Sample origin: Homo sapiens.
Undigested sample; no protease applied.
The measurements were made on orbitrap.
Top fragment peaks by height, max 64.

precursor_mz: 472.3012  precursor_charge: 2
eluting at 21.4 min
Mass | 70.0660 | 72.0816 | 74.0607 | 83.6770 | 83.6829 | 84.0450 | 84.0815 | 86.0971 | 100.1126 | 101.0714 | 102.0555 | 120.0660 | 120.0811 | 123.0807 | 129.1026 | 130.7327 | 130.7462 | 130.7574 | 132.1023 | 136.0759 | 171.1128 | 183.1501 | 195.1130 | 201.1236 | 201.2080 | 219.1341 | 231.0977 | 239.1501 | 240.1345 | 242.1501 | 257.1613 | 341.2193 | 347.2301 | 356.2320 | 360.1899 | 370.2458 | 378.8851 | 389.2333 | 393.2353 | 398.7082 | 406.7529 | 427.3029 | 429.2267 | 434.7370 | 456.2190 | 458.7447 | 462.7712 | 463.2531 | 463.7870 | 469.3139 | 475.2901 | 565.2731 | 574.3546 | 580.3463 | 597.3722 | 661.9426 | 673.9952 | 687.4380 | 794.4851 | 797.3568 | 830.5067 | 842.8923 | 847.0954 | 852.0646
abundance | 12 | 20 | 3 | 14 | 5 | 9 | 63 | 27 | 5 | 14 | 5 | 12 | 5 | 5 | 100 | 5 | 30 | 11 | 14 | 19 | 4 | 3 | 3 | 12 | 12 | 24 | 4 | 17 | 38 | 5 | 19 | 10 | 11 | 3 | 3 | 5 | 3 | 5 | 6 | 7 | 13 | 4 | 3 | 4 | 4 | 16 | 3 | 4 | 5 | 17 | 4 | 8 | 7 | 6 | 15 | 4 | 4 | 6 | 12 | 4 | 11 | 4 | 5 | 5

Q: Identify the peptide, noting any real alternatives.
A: KQIVQKSL
Confidence: 0.99

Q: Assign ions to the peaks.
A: 72.0816 = immonium V | 84.0450 = immonium Q-NH3 | 84.0815 = immonium K-NH3 | 86.0971 = immonium L/I | 101.0714 = immonium Q | 132.1023 = y1 | 201.1236 = y2-H2O | 219.1341 = y2 | 239.1501 = b2-H2O | 240.1345 = b2-NH3 | 257.1613 = b2 | 341.2193 = int QIV | 347.2301 = y3 | 356.2320 = int VQK | 370.2458 = b3 | 406.7529 = b7++ | 463.7870 = p-NH3++ | 469.3139 = b4 | 475.2901 = y4 | 574.3546 = y5 | 580.3463 = b5-NH3 | 597.3722 = b5 | 687.4380 = y6 | 794.4851 = b7-H2O

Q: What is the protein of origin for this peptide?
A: Ubiquitin-conjugating enzyme E2 G2 (UBE2G2, P60604), residues 156 to 163.

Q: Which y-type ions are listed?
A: y1, y2, y3, y4, y5 and y6.

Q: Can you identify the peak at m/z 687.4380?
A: The signal at m/z 687.4380 is annotated y6: the last 6 residues (IVQKSL), charge 1+.